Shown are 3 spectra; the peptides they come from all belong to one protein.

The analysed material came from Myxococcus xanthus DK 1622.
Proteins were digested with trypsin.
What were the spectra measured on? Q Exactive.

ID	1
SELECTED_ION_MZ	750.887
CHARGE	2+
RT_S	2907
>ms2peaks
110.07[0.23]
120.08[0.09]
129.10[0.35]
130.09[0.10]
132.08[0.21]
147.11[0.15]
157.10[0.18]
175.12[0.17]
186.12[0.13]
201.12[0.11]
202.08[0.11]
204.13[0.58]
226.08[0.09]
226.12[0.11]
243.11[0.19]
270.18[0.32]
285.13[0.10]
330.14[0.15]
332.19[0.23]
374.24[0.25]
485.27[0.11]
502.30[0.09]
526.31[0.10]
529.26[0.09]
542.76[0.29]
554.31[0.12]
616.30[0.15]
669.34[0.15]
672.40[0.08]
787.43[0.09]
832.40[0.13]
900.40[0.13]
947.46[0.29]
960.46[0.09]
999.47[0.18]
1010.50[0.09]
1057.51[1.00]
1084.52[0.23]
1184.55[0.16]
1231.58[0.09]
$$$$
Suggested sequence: GVLFHC(+57.02)DAVQGIGK
Estimated confidence: almost certain
Lower-ranked matches: none in contention
Peak labels:
- 110.07: imm H
- 120.08: imm F
- 129.10: a2
- 130.09: y1-NH3
- 147.11: y1
- 157.10: b2
- 186.12: y2-H2O
- 204.13: y2
- 270.18: b3
- 285.13: int(FH)
- 374.24: y4
- 485.27: y5-NH3
- 502.30: y5
- 526.31: a5
- 542.76: y10²⁺
- 554.31: b5
- 616.30: y11²⁺
- 672.40: y7
- 787.43: y8
- 900.40: b8
- 947.46: y9
- 999.47: b9
- 1084.52: y10
- 1184.55: b11
- 1231.58: y11

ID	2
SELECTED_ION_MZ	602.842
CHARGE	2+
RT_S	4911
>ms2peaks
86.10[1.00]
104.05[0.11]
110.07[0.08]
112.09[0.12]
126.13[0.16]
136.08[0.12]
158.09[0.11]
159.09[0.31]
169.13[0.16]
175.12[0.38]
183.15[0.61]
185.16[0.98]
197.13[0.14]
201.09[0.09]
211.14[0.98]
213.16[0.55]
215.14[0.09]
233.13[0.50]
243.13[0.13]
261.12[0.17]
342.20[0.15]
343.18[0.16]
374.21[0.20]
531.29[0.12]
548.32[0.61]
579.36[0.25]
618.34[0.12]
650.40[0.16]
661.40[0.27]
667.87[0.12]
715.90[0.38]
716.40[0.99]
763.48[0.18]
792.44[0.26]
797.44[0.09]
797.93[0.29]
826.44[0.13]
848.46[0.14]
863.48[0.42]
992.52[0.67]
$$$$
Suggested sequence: VLEAMLPYLR
Estimated confidence: almost certain
Lower-ranked matches: none in contention
Peak labels:
- 86.10: imm L/I
- 104.05: imm M
- 112.09: imm R-NH3
- 136.08: imm Y
- 158.09: y1-NH3
- 175.12: y1
- 183.15: int(LP-CO)
- 185.16: a2
- 201.09: int(EA)
- 211.14: int(LP)
- 213.16: b2
- 215.14: int(LE-CO)
- 233.13: int(PY-CO)
- 243.13: int(LE)
- 261.12: int(PY)
- 342.20: b3
- 374.21: int(LPY)
- 531.29: y4-NH3
- 548.32: y4
- 661.40: y5
- 792.44: y6
- 863.48: y7
- 992.52: y8

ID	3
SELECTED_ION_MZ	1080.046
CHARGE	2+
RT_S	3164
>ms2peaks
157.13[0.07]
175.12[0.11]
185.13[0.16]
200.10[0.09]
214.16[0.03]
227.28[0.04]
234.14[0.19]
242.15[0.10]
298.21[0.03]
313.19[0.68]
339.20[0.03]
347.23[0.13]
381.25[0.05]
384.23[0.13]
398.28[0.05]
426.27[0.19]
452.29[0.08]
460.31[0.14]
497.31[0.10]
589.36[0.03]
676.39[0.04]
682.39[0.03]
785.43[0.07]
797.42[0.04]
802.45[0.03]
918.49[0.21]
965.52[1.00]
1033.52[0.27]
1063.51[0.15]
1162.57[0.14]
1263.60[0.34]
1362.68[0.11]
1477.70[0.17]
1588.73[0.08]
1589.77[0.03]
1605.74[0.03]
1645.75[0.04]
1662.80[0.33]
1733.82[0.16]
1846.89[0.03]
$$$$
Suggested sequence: LAQLAGQDVTEDNQSELLSK
Estimated confidence: almost certain
Lower-ranked matches: none in contention
Peak labels:
- 157.13: a2
- 185.13: b2
- 200.10: int(AQ)
- 214.16: int(QL-CO)
- 234.14: y2
- 242.15: int(QL)
- 313.19: b3
- 347.23: y3
- 384.23: int(AQLA)
- 398.28: a4
- 426.27: b4
- 460.31: y4
- 497.31: b5
- 589.36: y5
- 676.39: y6
- 682.39: b7
- 797.42: b8
- 918.49: y8
- 1033.52: y9
- 1162.57: y10
- 1263.60: y11
- 1362.68: y12
- 1477.70: y13
- 1588.73: y14-NH3
- 1605.74: y14
- 1645.75: y15-NH3
- 1662.80: y15
- 1733.82: y16
- 1846.89: y17

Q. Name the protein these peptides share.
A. Cysteine desulfurase IscS (iscS, Q1D2G6).

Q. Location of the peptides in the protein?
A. VLEAMLPYLR (24-33), LAQLAGQDVTEDNQSELLSK (133-152), GVLFHCDAVQGIGK (227-240).

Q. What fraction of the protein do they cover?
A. 10% (44 of 458 residues).